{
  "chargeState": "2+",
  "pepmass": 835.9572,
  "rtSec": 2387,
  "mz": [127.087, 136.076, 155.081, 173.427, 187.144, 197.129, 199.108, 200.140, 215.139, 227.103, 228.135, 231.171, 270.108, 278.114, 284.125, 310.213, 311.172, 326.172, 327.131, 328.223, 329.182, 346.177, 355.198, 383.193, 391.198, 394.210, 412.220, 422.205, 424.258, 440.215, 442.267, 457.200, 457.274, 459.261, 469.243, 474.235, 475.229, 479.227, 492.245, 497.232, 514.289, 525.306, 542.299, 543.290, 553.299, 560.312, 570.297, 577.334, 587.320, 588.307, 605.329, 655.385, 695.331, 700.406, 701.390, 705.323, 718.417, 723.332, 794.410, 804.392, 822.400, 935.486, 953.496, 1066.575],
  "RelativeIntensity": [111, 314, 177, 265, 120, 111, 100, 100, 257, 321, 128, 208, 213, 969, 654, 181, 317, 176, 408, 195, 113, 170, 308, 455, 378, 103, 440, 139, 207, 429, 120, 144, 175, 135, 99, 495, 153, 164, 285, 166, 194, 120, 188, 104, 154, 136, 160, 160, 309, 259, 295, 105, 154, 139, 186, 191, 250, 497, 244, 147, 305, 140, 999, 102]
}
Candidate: YNITLLPGDGIGPEVI
Conf.: 99%
PTMs: none | Matched intensity: 58% | Cleavages seen: 7 of 15 | Stretches of unproven order: Y1-N2, P7-I11, G12-E14, V15-I16
Ion assignments: imm Y = 136.076; GIG internal = 228.135; y2 = 231.171; PGD internal = 270.108; b2 = 278.114; GPE internal = 284.125; ITL-H2O internal = 310.213; NIT-H2O internal = 311.172; PEV internal = 326.172; PGDG internal = 327.131; ITL internal = 328.223; NIT internal = 329.182; LPGD internal = 383.193; b3 = 391.198; PGDGI internal = 440.215; NITL internal = 442.267; b4-H2O = 474.235; b4 = 492.245; y5 = 514.289; a5 = 577.334; b5-H2O = 587.320; b5-NH3 = 588.307; b5 = 605.329; b6-H2O = 700.406; b6-NH3 = 701.390; b6 = 718.417; y10-H2O = 935.486; y10 = 953.496; y11 = 1066.575

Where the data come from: The specimen is from Arabidopsis thaliana. The sample: strain: T87 cell line; material: cultured cells; genotype: stably expressing 3xFLAG-10xHis-NRPE1 and GFP; extract: anti-FLAG affinity purified Pol V complex; medium: JPL3 medium. Digest: trypsin. The peptide ions were fragmented by HCD; the mass spectrometer was Q Exactive.